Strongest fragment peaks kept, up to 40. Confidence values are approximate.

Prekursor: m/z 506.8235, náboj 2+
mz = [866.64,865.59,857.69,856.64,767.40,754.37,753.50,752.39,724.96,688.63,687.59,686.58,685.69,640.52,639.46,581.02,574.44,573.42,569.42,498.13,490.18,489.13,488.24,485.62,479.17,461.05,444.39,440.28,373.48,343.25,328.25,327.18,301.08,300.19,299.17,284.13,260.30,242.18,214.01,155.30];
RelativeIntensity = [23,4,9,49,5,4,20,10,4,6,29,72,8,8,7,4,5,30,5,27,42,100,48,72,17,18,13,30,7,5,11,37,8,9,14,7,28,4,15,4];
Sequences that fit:
- (+43.01)-LGLLEALLK	90%
Formula: C47H85N11O13; Calculated monoisotopic mass: 1011.6328 Da; Bond coverage: 7 of 8; Neutral mass: 1011.632 Da; Order not fixed by the main ion series: G2-L3
Ion assignments:
242.18,y2-H2O
260.30,y2
299.17,a3
327.18,b3
373.48,y3
440.28,b4
444.39,y4
498.13,parent-H2O 2+
569.42,b5
573.42,y5
574.44,y5 isotope
640.52,b6
686.58,y6
687.59,y6 isotope
753.50,b7
754.37,b7 isotope
856.64,y8
857.69,y8 isotope
866.64,b8

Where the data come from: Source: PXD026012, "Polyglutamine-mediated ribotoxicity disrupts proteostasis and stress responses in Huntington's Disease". Species listed for the study: Homo sapiens and Mus musculus. Sample details: method: CID, ion trap MS/MS peak list (MaxQuant). Digestion of the proteins employed trypsin. Fragment masses are of low resolution, good to about 0.5 m/z.